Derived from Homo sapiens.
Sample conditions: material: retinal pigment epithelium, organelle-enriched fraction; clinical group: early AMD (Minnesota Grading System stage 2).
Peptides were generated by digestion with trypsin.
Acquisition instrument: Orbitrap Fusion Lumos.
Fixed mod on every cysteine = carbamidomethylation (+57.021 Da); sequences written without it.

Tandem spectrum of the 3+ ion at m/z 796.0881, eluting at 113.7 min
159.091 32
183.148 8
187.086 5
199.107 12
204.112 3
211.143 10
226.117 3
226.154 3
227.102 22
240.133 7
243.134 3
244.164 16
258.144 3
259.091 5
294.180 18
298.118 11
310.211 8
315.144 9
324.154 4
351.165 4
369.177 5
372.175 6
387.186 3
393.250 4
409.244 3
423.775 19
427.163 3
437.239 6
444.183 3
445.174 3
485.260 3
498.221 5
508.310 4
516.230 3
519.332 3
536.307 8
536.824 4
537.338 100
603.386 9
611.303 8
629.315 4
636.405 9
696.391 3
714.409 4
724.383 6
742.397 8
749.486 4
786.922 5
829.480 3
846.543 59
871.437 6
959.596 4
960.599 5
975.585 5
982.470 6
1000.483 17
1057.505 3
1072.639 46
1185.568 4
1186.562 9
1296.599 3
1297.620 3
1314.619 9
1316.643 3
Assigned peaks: 159.091 -> immonium W, 183.148 -> int PL-CO, 199.107 -> int PE-CO, 211.143 -> int PL, 226.117 -> int QP, 226.154 -> y2-H2O, 227.102 -> int PE, 240.133 -> b2-H2O, 243.134 -> int EL, 244.164 -> y2, 258.144 -> b2, 259.091 -> int EE, 294.180 -> int VPP, 310.211 -> int PLV, 315.144 -> int WQ, 324.154 -> int PEP, 369.177 -> b3-H2O, 372.175 -> int EEL, 387.186 -> b3, 393.250 -> int VPPV, 423.775 -> y8(2+), 427.163 -> int EEW-H2O, 437.239 -> int PEPL, 444.183 -> int EWQ, 445.174 -> int EEW, 485.260 -> int EELI, 498.221 -> b4-H2O, 516.230 -> b4, 536.307 -> int PEPLV, 536.824 -> y10(2+), 537.338 -> y5, 603.386 -> int PLVPPV, 611.303 -> b5-H2O, 629.315 -> b5, 636.405 -> y6, 724.383 -> b6-H2O, 742.397 -> b6, 749.486 -> y7, 846.543 -> y8, 871.437 -> b7, 975.585 -> y9, 982.470 -> b8-H2O, 1000.483 -> b8, 1072.639 -> y10, 1186.562 -> b9, 1296.599 -> b10-H2O, 1314.619 -> b10
What it could be:
1. EKEELIEEWQPEPLVPPVPK (99%)
PTMs: none; Chemical formula: C111H172N24O34; Calculated mass: 2385.2468 Da; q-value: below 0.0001; From protein: Serine palmitoyltransferase 1 (SPTLC1, O15269); Residues whose order the peaks leave open: E1-K2, P16-V18, P19-K20